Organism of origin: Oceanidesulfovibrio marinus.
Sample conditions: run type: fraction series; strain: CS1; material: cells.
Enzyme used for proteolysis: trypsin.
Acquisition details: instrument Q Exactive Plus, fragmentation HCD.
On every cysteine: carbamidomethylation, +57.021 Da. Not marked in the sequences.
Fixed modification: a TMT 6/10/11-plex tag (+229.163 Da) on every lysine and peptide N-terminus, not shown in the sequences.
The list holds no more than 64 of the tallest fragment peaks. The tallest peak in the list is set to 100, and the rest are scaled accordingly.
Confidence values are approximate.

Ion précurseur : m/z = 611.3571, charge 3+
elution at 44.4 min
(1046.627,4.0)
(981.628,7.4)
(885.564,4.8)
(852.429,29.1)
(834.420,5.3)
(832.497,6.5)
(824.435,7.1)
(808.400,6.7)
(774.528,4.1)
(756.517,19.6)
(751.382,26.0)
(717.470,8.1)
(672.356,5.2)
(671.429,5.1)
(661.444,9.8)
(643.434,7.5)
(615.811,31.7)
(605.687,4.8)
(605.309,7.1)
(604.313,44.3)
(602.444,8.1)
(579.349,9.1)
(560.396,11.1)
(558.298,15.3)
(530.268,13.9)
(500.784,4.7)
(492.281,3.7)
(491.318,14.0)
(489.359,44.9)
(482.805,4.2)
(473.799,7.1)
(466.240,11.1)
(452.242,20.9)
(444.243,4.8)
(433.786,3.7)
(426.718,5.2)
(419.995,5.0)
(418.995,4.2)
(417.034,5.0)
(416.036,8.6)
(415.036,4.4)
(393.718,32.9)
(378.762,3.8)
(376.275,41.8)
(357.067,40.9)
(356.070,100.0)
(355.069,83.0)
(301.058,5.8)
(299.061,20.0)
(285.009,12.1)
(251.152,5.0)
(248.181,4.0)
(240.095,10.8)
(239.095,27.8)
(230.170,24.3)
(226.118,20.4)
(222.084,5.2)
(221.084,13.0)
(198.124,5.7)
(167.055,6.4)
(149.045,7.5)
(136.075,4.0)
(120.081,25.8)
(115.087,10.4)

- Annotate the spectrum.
  376.28 is y1 +K, 489.36 is y2 +L, 602.44 is y3 +I, 717.47 is y4 +D, 832.50 is y5 +D, 1046.63 is y7 +TL, 251.15 is b2(2+) +RN(+0.98), 393.72 is b5(2+) +AVD, 444.24 is b6(2+) +T, 500.78 is b7(2+) +L, 558.30 is b8(2+) +D, 615.81 is b9(2+) +D, 672.36 is b10(2+) +I, 230.17 is cleaved tag

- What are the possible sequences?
  RN(+0.98)AVDTLDDILK (98%)

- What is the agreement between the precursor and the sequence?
  Expected m/z 611.3558; deviation +2.1 ppm.

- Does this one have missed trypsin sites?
  Missed after R1; count 1.